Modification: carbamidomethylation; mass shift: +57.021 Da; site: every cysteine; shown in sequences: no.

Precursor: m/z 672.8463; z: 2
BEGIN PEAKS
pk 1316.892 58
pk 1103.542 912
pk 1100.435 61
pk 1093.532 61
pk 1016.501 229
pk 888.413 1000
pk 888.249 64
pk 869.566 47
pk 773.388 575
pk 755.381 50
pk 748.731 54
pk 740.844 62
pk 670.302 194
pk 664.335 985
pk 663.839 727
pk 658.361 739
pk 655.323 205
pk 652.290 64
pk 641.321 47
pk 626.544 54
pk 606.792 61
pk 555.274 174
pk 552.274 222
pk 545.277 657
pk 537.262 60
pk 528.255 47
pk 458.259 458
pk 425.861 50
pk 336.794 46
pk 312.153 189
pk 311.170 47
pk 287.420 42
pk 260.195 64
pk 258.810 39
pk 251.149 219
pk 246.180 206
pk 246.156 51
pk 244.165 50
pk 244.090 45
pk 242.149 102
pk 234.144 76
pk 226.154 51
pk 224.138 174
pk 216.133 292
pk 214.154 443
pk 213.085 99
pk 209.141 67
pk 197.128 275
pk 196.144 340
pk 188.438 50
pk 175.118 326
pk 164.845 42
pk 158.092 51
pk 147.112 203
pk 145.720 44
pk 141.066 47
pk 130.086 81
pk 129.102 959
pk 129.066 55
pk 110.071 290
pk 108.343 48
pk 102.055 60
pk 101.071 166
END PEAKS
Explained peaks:
888.413 y8
664.335 precursor-NH3^2+
1103.542 y10
658.361 y6
663.839 precursor-H2O^2+
545.277 y5
773.388 y7
214.154 a2
175.118 y1
216.133 internal-SK
1016.501 y9
552.274 y10^2+
670.302 b6-NH3
312.153 b3-NH3
555.274 b5-NH3
224.138 b2-H2O
101.071 a1
242.149 b2
246.156 y2
158.092 y1-NH3
755.381 y7-H2O
311.170 b3-H2O
528.255 y5-NH3
Possible peptides:
1. QLSKDDIGNQAR (confidence 99%)
Modified residues: none | Matched intensity: 63% | Organism: Mytilus edulis

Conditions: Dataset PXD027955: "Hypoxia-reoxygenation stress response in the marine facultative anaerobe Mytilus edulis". The sample was sourced from Mytilus edulis. Digestive gland mitochondria; Pro-Q Diamond phosphoprotein enrichment; short SDS-PAGE, in-gel reduction, alkylation, trypsin digestion, StageTip cleanup; nano-LC reversed phase ESI-MS/MS on Q Exactive Plus, label-free. Digestion: trypsin.